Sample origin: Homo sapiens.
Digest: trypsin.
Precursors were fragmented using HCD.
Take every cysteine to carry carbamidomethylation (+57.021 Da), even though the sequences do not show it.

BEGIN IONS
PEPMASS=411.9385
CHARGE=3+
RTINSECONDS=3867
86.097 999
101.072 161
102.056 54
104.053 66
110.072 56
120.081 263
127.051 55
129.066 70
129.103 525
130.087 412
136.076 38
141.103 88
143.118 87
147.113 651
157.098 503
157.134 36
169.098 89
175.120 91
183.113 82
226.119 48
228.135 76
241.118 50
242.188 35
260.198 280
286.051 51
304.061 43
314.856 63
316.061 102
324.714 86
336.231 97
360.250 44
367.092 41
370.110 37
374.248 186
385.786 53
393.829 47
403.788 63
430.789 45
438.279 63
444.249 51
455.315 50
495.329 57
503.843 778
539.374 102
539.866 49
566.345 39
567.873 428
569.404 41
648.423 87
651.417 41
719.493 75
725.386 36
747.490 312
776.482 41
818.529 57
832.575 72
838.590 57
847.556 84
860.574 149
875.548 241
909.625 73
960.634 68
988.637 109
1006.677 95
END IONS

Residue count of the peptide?
The peptide is 12 residues long.

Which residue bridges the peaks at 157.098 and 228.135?
The two peaks differ by 71.037; this matches alanine (A), residue mass 71.037.

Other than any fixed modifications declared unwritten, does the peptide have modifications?
No, none to report.

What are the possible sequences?
- VGAPALRPLVIK: 0.99

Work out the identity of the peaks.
{"imm(L/I)": 86.10, "internal-GA-CO": 101.07, "internal-GA": 129.07, "a2": 129.10, "y1-NH3": 130.09, "internal-AP-CO": 141.10, "y1": 147.11, "b2": 157.10, "internal-AP": 169.10, "internal-GAP": 226.12, "b3": 228.14, "y2-H2O": 242.19, "y2": 260.20, "y9³⁺": 336.23, "b9²⁺": 438.28, "y8²⁺": 455.32, "y9-NH3²⁺": 495.33, "y9²⁺": 503.84, "y11²⁺": 567.87, "y5": 569.40, "internal-PALRPL": 648.42, "y7": 838.59, "a9": 847.56, "b9": 875.55, "y8": 909.63, "y9": 1006.68}